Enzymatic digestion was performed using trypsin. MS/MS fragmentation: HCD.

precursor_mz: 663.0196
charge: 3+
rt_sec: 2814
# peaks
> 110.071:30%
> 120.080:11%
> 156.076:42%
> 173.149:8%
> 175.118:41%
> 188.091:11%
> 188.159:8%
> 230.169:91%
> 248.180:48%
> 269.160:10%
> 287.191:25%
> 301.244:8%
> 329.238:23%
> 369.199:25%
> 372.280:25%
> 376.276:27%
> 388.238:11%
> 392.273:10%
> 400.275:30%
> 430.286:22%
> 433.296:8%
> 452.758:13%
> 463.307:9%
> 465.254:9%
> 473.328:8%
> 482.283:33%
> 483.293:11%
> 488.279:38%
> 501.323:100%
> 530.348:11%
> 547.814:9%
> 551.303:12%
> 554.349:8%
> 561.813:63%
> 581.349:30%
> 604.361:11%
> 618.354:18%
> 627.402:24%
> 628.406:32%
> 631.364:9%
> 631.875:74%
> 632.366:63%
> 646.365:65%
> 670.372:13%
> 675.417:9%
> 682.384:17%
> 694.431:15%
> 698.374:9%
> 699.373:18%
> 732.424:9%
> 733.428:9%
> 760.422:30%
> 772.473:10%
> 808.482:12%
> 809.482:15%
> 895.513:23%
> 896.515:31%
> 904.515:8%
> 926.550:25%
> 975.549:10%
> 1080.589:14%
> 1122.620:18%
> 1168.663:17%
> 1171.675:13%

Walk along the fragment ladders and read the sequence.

For the precursor at m/z 663.0196 in charge state 3+, the neutral mass is 1986.037 Da.

y ladder as read from the C-terminus, with water plus a proton (19.018) as the base:
y1 175.118: +156.100 = R
y3 369.199: +194.081 = possibly G + H (order not shown)
y4 482.283: +113.084 = L/I
y5 581.349: +99.066 = V
y6 694.431: +113.082 = L/I
y7 808.482: +114.051 = N
y8 895.513: +87.031 = S
y10 1080.589: +185.076 = possibly A + N, or G + Q (order not shown)
MH+ exceeds the last y ion by 906.46, corresponding to a gap, left open

b ions read from the N-terminal end; the starting point is a proton (1.007):
b1 329.238: +328.231 = V with the terminal +229.16
b2 430.286: +101.048 = T
b3 501.323: +71.037 = A
b4 632.366: +131.043 = M
b5 760.422: +128.056 = Q

b 760.422 plus y 1080.589 differs from the neutral mass plus two protons by 147.04 = M(+15.99)

Partial sequence: (+229.16)-VTAMQM(+15.99)<185.076>SNLVL<194.081>R. Read L as L or I.

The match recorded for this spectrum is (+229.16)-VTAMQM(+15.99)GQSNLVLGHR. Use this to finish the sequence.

GQ accounts for the 185.076 gap (calc. 185.080).
GH accounts for the 194.081 gap (calc. 194.080).
Its calculated mass is 1986.034 Da, and the precursor gives 1986.037.

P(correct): 0.99
Peak labels: y1+ 175.118, y3+ 369.199, y4+ 482.283, y5+ 581.349, y6+ 694.431, y7+ 808.482, y8+ 895.513, y10+ 1080.589, b1+ 329.238, b2+ 430.286, b3+ 501.323, b4+ 632.366, b5+ 760.422, y4-NH3+ 465.254, a1+ 301.244, a3+ 473.328, a5+ 732.424, imm. H 110.071, tag ion 230.169